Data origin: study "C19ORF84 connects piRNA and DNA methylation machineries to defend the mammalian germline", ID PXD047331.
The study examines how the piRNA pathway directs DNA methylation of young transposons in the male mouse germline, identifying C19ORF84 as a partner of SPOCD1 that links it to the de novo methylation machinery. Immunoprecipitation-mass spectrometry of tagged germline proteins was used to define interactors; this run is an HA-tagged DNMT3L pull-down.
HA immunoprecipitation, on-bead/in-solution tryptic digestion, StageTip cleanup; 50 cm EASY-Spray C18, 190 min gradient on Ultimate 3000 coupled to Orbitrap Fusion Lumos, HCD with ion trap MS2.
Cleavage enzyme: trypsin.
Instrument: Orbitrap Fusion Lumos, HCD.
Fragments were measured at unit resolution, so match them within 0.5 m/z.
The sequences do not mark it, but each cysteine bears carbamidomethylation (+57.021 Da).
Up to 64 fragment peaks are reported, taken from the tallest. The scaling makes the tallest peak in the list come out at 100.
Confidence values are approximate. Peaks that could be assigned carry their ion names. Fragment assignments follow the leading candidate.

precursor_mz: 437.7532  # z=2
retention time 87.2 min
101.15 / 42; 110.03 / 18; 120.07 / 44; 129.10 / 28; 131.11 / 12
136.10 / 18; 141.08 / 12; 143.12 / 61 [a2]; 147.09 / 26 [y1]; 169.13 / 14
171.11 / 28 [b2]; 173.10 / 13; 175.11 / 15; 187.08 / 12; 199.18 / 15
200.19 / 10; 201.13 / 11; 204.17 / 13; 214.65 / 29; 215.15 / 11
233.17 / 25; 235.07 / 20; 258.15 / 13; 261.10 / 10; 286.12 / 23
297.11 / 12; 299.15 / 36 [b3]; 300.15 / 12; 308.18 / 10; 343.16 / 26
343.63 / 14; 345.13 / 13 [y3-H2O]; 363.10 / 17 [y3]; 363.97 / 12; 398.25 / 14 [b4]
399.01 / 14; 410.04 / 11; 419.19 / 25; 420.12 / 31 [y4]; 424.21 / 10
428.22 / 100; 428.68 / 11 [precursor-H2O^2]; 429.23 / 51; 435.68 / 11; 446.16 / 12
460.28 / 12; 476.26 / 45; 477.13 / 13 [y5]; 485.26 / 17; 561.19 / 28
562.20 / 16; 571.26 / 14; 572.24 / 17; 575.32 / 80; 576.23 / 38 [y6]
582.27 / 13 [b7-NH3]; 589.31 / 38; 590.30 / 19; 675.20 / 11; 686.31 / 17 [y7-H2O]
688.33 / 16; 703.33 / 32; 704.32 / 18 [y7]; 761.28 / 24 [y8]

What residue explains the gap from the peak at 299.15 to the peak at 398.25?
The residue mass of valine (V) is 99.07, which matches the gap of 99.10.

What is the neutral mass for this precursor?
873.492 Da, calculated as (m/z − 1.00728) × 2.

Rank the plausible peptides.
LGKVGGSEK [firm]

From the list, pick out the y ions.
y1, y3, y4, y5, y6, y7 and y8.

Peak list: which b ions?
b2, b3 and b4.